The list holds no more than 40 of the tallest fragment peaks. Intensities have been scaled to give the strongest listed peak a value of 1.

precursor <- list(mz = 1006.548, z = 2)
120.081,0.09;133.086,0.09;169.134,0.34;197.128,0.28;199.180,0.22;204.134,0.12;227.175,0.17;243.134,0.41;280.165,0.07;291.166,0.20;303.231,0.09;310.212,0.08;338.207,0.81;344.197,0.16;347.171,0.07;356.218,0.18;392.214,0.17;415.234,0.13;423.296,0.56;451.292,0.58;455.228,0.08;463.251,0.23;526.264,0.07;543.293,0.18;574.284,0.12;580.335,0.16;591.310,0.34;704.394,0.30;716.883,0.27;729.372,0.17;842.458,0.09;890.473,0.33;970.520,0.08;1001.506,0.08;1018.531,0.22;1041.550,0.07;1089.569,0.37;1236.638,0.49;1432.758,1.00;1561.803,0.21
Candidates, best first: {"[Gln->pyro-Glu]-QILIEPVFAQWIQATSGK": 0.99}
Explained intensity: 90%; Protein: Photosystem I P700 chlorophyll a apoprotein A2 (psaB, P29255); Protein's organism: Synechocystis sp.; Neutral mass: 2011.081 Da; Order not shown by the fragments: Q1-L3, P6-V7, G17-K18
Ions assigned:
| m/z | ion |
|---|---|
| 120.081 | imm F |
| 197.128 | a2 |
| 199.180 | int. IL-CO |
| 204.134 | y2 |
| 227.175 | int. IL |
| 243.134 | int. IE |
| 291.166 | y3 |
| 310.212 | a3 |
| 338.207 | b3 |
| 344.197 | int. PVF |
| 347.171 | int. FAQ |
| 356.218 | int. LIE |
| 392.214 | y4 |
| 415.234 | int. PVFA |
| 423.296 | a4 |
| 451.292 | b4 |
| 463.251 | y5 |
| 543.293 | int. PVFAQ |
| 574.284 | y6-NH3 |
| 580.335 | b5 |
| 591.310 | y6 |
| 704.394 | y7 |
| 716.883 | y13++ |
| 729.372 | int. PVFAQW |
| 890.473 | y8 |
| 1001.506 | y9-NH3 |
| 1018.531 | y9 |
| 1089.569 | y10 |
| 1236.638 | y11 |
| 1432.758 | y13 |
| 1561.803 | y14 |

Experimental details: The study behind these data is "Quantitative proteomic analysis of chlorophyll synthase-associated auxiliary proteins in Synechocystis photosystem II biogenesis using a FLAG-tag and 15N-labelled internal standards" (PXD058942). The biological material was derived from Synechocystis sp. PCC 6803. The study examines how chlorophyll synthase (ChlG) associates with Ycf39 and the high-light-inducible proteins HliC and HliD during photosystem II biogenesis in Synechocystis. FLAG-tagged ChlG complexes were pulled down from thylakoid membranes and quantified by mass spectrometry against 15N-labelled artificial protein standards. The deposited runs are two replicate pulldowns from the HliC knock-out strain after a shift to high light. The sample: strain: FLAG-ChlG/ΔchlG/ΔhliC; genotype: FLAG-tagged ChlG, chlG deletion, hliC knockout; material: thylakoid membranes; treatment: high light (300 µmol photons m-2 s-1); time: 2 h high light; medium: BG11; extract: anti-FLAG pulldown of FLAG-ChlG complexes. Protease: trypsin. Analysis was carried out on Q Exactive HF.